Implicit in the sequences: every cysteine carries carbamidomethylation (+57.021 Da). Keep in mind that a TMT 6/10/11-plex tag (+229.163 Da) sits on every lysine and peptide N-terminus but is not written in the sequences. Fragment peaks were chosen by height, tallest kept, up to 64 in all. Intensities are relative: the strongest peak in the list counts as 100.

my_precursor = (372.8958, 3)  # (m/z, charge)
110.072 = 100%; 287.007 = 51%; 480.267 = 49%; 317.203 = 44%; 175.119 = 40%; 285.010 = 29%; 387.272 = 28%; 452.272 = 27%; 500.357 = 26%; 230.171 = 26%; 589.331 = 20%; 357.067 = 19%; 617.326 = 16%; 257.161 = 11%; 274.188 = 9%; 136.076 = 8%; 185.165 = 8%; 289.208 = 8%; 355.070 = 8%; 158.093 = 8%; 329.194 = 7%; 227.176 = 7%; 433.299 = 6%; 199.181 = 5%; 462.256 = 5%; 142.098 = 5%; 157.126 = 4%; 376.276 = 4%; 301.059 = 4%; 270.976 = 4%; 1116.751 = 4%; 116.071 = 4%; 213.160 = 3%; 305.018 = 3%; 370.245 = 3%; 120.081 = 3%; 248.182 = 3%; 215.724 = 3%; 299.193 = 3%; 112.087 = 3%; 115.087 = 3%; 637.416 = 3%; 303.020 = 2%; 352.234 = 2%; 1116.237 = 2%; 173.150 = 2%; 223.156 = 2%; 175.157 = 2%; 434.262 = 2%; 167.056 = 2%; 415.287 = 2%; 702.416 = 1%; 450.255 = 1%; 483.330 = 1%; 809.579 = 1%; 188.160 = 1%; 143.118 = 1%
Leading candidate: SYHLLVR
Conf.: firm
Mods: only the fixed ones | Monoisotopic mass: 1115.6654 Da | Precursor error: +0.1 ppm | Share of listed intensity explained: 71% | Protein: Prostaglandin F2 receptor negative regulator (PTGFRN, Q9P2B2) | Observed mass: 1115.666 Da
Assigned peaks: 110.072 = H immonium; 480.267 = b2; 317.203 = b1; 175.119 = y1; 387.272 = y3; 452.272 = a2; 500.357 = y4; 230.171 = whole tag; 589.331 = a3; 617.326 = b3; 257.161 = y2-NH3; 274.188 = y2; 136.076 = Y immonium; 185.165 = int LV-CO; 289.208 = a1; 158.093 = y1-NH3; 227.176 = int LL; 199.181 = int LL-CO; 462.256 = b2-H2O; 213.160 = int LV; 370.245 = y3-NH3; 112.087 = R-NH3 immonium; 637.416 = y5; 483.330 = y4-NH3

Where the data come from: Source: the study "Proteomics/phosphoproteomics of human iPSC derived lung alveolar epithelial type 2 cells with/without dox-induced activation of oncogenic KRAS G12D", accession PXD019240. The sample was taken from Homo sapiens. Sample conditions: strain: iPSC line with NKX2-1 GFP and SFTPC tdTomato reporters; material: iPSC-derived alveolar epithelial type 2 cells; genotype: doxycycline-inducible KRAS G12D in AAVS1; extract: whole proteome; tmt mix: doxycycline vs vehicle. The peptides result from digestion with trypsin. Analysis was carried out on Q Exactive HF-X. These are deconvoluted peaks, so an ion of higher charge, the precursor included, can appear at its 1+ m/z.